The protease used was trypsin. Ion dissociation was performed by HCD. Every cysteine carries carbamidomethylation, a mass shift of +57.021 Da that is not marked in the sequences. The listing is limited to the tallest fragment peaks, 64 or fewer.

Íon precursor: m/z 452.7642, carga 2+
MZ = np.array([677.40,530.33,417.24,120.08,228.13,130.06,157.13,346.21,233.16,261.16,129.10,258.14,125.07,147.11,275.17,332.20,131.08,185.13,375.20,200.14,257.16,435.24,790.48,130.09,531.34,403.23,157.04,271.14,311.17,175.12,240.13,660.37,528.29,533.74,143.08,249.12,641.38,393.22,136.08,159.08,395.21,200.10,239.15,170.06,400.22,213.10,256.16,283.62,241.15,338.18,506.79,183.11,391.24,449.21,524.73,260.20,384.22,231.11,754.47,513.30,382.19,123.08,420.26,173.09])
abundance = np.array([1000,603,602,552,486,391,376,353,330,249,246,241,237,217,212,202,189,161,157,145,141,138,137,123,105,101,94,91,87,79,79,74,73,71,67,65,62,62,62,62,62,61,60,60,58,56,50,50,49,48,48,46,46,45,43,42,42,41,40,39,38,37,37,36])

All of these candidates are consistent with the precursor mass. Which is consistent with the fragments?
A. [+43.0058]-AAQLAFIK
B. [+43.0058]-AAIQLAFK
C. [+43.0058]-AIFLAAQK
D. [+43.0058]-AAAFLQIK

Final answer: C, [+43.0058]-AIFLAAQK.

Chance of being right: 99%
Ions assigned:
m/z 677.40: y6
m/z 530.33: y5
m/z 417.24: y4
m/z 120.08: immonium F
m/z 228.13: b2
m/z 157.13: internal LA-CO
m/z 346.21: y3
m/z 233.16: internal IF-CO
m/z 261.16: internal IF
m/z 129.10: y1-H2O
m/z 258.14: y2-NH3
m/z 147.11: y1
m/z 275.17: y2
m/z 332.20: internal FLA
m/z 185.13: internal LA
m/z 375.20: b3
m/z 200.14: a2
m/z 257.16: y2-H2O
m/z 790.48: y7
m/z 130.09: y1-NH3
m/z 403.23: internal FLAA
m/z 271.14: internal AAQ
m/z 660.37: y6-NH3
m/z 143.08: internal AA
m/z 200.10: internal AQ
m/z 400.22: y4-NH3
m/z 256.16: internal LAA
m/z 384.22: internal LAAQ
m/z 513.30: y5-NH3